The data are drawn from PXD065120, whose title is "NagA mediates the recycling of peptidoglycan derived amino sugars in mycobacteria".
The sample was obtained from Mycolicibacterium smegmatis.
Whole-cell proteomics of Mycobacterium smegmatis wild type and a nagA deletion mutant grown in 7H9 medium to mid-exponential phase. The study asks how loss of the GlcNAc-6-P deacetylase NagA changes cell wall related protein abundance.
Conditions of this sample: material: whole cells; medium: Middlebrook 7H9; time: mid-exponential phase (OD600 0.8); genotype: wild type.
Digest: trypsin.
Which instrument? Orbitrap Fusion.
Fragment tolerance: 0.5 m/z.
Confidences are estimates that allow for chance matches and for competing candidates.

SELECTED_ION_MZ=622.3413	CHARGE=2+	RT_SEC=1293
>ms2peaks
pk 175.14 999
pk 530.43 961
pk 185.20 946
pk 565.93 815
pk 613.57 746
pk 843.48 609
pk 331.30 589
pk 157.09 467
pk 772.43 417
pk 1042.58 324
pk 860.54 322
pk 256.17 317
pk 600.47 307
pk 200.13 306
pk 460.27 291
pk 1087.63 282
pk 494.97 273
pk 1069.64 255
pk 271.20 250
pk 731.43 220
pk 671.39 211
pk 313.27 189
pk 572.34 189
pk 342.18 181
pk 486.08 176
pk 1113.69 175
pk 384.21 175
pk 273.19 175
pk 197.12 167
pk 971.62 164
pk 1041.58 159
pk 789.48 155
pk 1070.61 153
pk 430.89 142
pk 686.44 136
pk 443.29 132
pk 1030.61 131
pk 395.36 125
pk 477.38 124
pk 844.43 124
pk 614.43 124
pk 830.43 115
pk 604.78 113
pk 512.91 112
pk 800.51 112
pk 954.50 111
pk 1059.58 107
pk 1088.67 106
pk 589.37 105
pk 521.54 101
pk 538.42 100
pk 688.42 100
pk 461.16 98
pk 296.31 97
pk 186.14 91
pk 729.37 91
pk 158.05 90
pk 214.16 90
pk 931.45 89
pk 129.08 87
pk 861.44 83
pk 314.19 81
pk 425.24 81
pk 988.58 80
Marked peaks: 175.14 = y1 +R; 331.30 = y2 +R; 460.27 = y3 +E; 589.37 = y4 +E; 688.42 = y5 +V; 789.48 = y6 +T; 395.36 = y6²⁺; 860.54 = y7 +A; 430.89 = y7²⁺; 988.58 = y8 +Q; 494.97 = y8²⁺; 1059.58 = y9 +A; 530.43 = y9²⁺; 565.93 = y10²⁺ +A; 185.20 = b2 +IA; 256.17 = b3 +A; 384.21 = b4 +Q; 1069.64 = b10; 313.27 = y2-H2O; 443.29 = y3-NH3; 572.34 = y4-NH3; 671.39 = y5-NH3; 772.43 = y6-NH3; 843.48 = y7-NH3; 1042.58 = y9-NH3; 538.42 = b6-H2O; 157.09 = a2 or y1-H2O; 613.57 = precursor-H2O²⁺; 461.16 = y3 iso1; 844.43 = y7-NH3 iso1; 861.44 = y7 iso1; 1070.61 = b10 iso1
Putative peptide: IAAQATVEERR [99%]
Monoisotopic mass: 1242.6680 Da
Bond coverage: 10 of 10
Neutral mass: 1242.668 Da
Residues whose order the peaks leave open: none